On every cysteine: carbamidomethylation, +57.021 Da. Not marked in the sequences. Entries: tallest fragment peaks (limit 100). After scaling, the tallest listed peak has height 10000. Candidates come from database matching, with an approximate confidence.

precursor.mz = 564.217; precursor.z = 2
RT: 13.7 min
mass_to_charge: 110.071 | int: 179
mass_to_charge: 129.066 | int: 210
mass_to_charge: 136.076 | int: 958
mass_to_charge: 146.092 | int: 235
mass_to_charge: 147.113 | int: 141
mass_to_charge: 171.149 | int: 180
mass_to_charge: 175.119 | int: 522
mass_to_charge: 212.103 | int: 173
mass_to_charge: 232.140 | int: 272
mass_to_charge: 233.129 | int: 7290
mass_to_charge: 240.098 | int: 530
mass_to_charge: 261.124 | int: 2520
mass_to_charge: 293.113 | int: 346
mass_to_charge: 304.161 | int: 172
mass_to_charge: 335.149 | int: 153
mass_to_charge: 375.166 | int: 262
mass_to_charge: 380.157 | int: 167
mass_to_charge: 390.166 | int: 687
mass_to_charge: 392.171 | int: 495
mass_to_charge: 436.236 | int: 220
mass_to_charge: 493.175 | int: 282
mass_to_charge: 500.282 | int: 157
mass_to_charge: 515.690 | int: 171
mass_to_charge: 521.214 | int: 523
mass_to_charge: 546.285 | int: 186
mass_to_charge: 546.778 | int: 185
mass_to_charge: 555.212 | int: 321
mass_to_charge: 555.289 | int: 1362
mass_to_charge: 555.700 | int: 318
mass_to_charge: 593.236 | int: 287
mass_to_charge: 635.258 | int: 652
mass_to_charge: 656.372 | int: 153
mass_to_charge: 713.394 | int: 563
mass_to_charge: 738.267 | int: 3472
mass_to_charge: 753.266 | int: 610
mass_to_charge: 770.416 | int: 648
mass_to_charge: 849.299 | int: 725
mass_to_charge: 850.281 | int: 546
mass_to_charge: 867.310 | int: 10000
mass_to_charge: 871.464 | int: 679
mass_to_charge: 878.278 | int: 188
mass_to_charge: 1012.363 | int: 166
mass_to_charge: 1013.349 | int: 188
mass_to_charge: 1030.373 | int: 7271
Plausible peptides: {"PYECGECGR": "strong, 85%", "PYECGQ(+0.98)CGR": "very weak, 5%"}
Molecular formula: C44H66N14O17S2
Explained intensity: 82%
Precursor neutral mass: 1126.419 Da
Order not shown by the fragments: C4-G5
Annotation (top candidate): immonium Y at 136.076, y1 at 175.119, y2 at 232.140, a2 at 233.129, b2 at 261.124, internal YE at 293.113, b3 at 390.166, y3 at 392.171, y8++ at 515.690, y4 at 521.214, precursor-H2O++ at 555.212, precursor-NH3++ at 555.700, y6 at 738.267, y7-H2O at 849.299, y7-NH3 at 850.281, y7 at 867.310, b7-H2O at 878.278, y8-H2O at 1012.363, y8-NH3 at 1013.349, y8 at 1030.373

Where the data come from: In terms of species, the sample is from Homo sapiens. Proteins were subjected to digestion with trypsin. Fragmentation by HCD.